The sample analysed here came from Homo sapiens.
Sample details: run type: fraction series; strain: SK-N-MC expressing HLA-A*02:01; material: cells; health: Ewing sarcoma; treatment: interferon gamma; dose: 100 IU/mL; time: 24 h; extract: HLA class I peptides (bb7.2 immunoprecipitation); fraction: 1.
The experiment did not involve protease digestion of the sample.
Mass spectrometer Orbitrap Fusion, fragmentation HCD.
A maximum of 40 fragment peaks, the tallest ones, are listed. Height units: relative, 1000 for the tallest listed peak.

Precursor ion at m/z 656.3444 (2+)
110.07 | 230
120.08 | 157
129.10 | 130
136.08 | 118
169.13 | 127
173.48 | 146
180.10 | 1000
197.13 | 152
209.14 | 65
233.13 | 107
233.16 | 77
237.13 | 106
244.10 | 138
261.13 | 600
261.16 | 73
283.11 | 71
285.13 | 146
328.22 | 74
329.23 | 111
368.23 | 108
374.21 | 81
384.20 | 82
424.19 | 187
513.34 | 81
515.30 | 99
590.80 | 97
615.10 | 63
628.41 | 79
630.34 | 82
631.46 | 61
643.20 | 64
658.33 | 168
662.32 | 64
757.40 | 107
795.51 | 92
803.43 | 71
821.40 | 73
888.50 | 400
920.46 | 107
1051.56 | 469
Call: LM(ox)YPYIFHVL (prob. 99%)
Molecular formula: C66H94N12O14S | Calculated monoisotopic mass: 1310.6733 Da | Precursor error: +0.7 ppm | Matched intensity: 58% | From protein: Constitutive coactivator of PPAR-gamma-like protein 1 (FAM120A, Q9NZB2) | Organism: Homo sapiens | Stretches of unproven order: L1-M2, P4-I6, H8-V9
Interpreted peaks: 261.13 (b2+) | 1051.56 (y8+) | 888.50 (y7+) | 110.07 (immonium H) | 424.19 (b3+) | 658.33 (internal PYIFH) | 120.08 (immonium F) | 197.13 (b2-CH4SO+) | 285.13 (internal FH) | 136.08 (immonium Y) | 368.23 (y3+) | 233.13 (a2+) | 757.40 (internal PYIFHV) | 237.13 (internal HV) | 515.30 (y4+) | 590.80 (b9++) | 384.20 (internal FHV) | 374.21 (internal PYI) | 233.16 (internal IF-CO) | 261.16 (internal IF) | 209.14 (internal HV-CO)